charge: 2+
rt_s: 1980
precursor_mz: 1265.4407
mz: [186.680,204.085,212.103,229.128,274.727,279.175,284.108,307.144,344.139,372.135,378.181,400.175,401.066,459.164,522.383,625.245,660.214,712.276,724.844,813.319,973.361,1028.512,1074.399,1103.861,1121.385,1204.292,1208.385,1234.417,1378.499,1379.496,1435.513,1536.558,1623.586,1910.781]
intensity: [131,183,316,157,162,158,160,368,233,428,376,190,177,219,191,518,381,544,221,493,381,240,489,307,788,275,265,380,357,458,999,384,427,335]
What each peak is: y13+ (1435.513), y20++ (1121.385), y6+ (712.276), y5+ (625.245), y7+ (813.319), y9+ (1074.399), y12+ iso1 (1379.496), internal-PNC(cam) (372.135), y15+ (1623.586), y14+ (1536.558), b5+ (660.214), y8+ (973.361), y10+ (1234.417), y3+ (378.181), y2+ (307.144), y12+ (1378.499), internal-PN (212.103), internal-PNC(cam)S (459.164)
Assignment: (ac)-MDPNC(cam)SC(cam)STGGSC(cam)TC(cam)TSSC(cam)AC(cam)K
Match confidence: 0.99
Modifications: acetylation on the N-terminus, carbamidomethylation on C5, carbamidomethylation on C7, carbamidomethylation on C13, carbamidomethylation on C15, carbamidomethylation on C19 and carbamidomethylation on C21
Precursor error: +8.1 ppm
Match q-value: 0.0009
Protein match: Metallothionein-1 (Mt1, P02802)
Residues: 1-22
Taxon: Mus musculus
Neutral mass: 2528.867 Da
Stretches of unproven order: M1-D2, P3-C5, S6-C7, G11-S12, S18-C19, C21-K22

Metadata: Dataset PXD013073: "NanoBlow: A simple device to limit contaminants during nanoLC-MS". Sample species: Mus musculus. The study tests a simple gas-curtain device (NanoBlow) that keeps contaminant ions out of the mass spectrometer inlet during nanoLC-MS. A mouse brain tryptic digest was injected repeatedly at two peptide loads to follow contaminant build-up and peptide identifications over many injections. Conditions of this sample: material: brain tryptic digest; dose: 100 ng peptide injected. Digestion of the proteins employed trypsin. Run on Q Exactive, fragmented with HCD.